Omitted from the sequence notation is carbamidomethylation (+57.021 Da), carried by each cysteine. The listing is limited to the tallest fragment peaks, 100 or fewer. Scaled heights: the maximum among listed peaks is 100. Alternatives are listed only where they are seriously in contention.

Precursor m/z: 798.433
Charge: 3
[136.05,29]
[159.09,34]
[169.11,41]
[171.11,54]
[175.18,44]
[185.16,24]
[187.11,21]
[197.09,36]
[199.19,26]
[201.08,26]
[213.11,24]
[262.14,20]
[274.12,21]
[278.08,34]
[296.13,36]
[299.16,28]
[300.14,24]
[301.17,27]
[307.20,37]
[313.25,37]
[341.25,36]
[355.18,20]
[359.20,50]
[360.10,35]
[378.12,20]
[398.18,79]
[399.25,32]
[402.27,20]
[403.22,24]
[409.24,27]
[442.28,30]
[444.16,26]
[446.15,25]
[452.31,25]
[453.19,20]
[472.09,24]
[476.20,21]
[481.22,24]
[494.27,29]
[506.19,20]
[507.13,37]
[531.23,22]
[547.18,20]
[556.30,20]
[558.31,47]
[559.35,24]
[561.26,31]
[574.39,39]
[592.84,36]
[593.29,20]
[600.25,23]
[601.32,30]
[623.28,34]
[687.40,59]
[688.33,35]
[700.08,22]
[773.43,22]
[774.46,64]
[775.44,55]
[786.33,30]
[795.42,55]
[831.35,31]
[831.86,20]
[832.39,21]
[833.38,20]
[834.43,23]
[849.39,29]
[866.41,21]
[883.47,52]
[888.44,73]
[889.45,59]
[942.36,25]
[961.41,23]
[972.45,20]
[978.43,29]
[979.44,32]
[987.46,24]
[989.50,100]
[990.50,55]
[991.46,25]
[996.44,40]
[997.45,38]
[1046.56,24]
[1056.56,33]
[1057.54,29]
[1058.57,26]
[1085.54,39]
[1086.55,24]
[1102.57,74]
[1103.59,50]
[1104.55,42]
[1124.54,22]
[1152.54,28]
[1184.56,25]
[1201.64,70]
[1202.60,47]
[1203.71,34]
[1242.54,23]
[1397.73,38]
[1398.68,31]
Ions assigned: no ion series assigned
Leading candidate: no peptide assigned
Measured neutral mass: 2392.277 Da

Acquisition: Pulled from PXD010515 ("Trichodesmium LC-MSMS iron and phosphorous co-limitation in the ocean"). The sample derives from Trichodesmium erythraeum IMS101. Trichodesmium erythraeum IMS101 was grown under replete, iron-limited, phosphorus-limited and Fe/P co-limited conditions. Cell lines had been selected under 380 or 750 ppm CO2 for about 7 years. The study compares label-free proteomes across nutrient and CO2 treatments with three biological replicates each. Protein digestion was performed with trypsin. The instrument in this experiment was Orbitrap Fusion. MS2 resolution: low (0.5 m/z tolerance).